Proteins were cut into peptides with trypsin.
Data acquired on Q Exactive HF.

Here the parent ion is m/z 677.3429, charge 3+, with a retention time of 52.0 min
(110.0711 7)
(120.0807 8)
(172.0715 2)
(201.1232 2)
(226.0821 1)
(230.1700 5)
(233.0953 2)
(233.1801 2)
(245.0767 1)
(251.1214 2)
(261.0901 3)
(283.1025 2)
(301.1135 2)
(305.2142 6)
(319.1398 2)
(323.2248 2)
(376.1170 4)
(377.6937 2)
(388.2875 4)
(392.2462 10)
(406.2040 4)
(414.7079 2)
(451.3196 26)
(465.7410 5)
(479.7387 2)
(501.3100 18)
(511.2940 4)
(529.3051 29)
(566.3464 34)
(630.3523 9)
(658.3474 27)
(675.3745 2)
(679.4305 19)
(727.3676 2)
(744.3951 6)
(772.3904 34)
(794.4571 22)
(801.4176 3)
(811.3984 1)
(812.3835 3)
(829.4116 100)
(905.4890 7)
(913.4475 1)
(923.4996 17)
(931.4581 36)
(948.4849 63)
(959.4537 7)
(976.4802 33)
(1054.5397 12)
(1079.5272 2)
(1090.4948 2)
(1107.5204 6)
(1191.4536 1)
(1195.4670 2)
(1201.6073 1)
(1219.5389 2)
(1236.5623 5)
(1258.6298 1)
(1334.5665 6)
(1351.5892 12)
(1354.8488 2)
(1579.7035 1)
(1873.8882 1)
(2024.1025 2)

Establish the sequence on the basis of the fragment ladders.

At charge 3+, a precursor m/z of 677.3429 gives a neutral mass of 2029.007 Da.

y ions read from the C-terminal end; the starting point is water plus a proton (19.018):
y1 451.3196: +432.3018 = K(+304.21)
y2 566.3464: +115.0268 = D
y3 679.4305: +113.0841 = L/I
y4 794.4571: +115.0266 = D
y5 923.4996: +129.0425 = E
y6 1054.5397: +131.0401 = M
y7 1201.6073: +147.0676 = F
y8 1258.6298: +57.0225 = G
From the last y ion to the whole peptide (MH+): 771.38 = residues not identified by this step

Start at 1.007 (a proton) and follow the b series from the N-terminus:
b1 392.2462: +391.2389 = S with the terminal +304.21
b2 529.3051: +137.0589 = H
b3 658.3474: +129.0423 = E
b4 772.3904: +114.0430 = N
b5 829.4116: +57.0212 = G
b6 976.4802: +147.0686 = F
b7 1107.5204: +131.0402 = M
b8 1236.5623: +129.0419 = E
b9 1351.5892: +115.0269 = D
b11 1579.7035: +228.1143 = a mass that would fit D + L/I, or E + V
Interval from the last b ion to the full peptide (MH+ less H2O): 432.30 = K(+304.21)

The spectrum is assigned to (tmtpro)-SHENGFMEDLDK(tmtpro), calculated mass 2029.007 Da. These steps cannot tell L from I.

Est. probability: 99%
Matched peaks: 451.3196 [y1]; 566.3464 [y2]; 679.4305 [y3]; 794.4571 [y4]; 923.4996 [y5]; 1054.5397 [y6]; 1201.6073 [y7]; 1258.6298 [y8]; 392.2462 [b1]; 529.3051 [b2]; 658.3474 [b3]; 772.3904 [b4]; 829.4116 [b5]; 976.4802 [b6]; 1107.5204 [b7]; 1236.5623 [b8]; 1351.5892 [b9]; 1579.7035 [b11]; 905.4890 [y5-18]; 511.2940 [b2-18]; 377.6937 [b4-18(2+)]; 811.3984 [b5-18]; 812.3835 [b5-17]; 406.2040 [b5-18(2+)]; 959.4537 [b6-17]; 479.7387 [b6-18(2+)]; 1090.4948 [b7-17]; 1219.5389 [b8-17]; 1334.5665 [b9-17]; 501.3100 [a2]; 630.3523 [a3]; 744.3951 [a4]; 801.4176 [a5]; 948.4849 [a6]; 1079.5272 [a7]; 172.0715 [int NG]; 233.0953 [int ME-28]; 245.0767 [int ED]; 261.0901 [int ME]; 283.1025 [int ENG-18]; 301.1135 [int ENG]; 319.1398 [int NGF]; 376.1170 [int MED]; 110.0711 [imm H]; 120.0807 [imm F]; 305.2142 [whole tag]